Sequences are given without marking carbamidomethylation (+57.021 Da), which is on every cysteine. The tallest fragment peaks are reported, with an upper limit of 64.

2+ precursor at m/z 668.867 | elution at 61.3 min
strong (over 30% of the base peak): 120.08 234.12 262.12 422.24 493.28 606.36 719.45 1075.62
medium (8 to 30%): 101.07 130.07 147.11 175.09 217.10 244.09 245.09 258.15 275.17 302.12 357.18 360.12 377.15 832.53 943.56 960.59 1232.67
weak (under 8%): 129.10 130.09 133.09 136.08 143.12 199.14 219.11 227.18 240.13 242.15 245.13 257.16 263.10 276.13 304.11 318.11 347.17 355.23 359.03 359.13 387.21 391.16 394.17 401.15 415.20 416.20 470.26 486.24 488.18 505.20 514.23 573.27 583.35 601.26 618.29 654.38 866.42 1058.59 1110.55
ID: NFDQLLLAFQK [0.99]
Molecular formula: C63H97N15O17
Matched intensity: 81%
Backbone bonds with an ion: 9 of 10
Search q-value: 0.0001
Protein: Mannosyltransferase B (rfbU, P72900)
Organism: Synechocystis sp.
Precursor neutral mass: 1335.719 Da
Order taken from the database: N1-F2
Fragment annotation:
imm Q	101.07
imm F	120.08
y1-H2O+	129.10
y1-NH3+	130.09
y1+	147.11
int. AF	219.11
int. LL	227.18
a2+	234.12
int. QL	242.15
int. DQ	244.09
b2-NH3+	245.09
y2-H2O+	257.16
y2-NH3+	258.15
b2+	262.12
int. FD	263.10
y2+	275.17
int. FQ	276.13
int. AFQ	347.17
int. QLL	355.23
int. DQL	357.18
b3-H2O+	359.13
b3-NH3+	360.12
b3+	377.15
int. FDQ	391.16
y3+	422.24
int. DQLL	470.26
b4-NH3+	488.18
y4+	493.28
b4+	505.20
b5-NH3+	601.26
y5+	606.36
b5+	618.29
y6+	719.45
y7+	832.53
y8-NH3+	943.56
y8+	960.59
y9-NH3+	1058.59
y9+	1075.62

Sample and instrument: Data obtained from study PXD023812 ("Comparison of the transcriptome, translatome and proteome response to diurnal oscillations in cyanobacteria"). Sample: Synechocystis sp. PCC 6803 substr. GT-I. Protease for the digest: trypsin. Peptides were fragmented with HCD and the spectra were recorded on Q Exactive HF.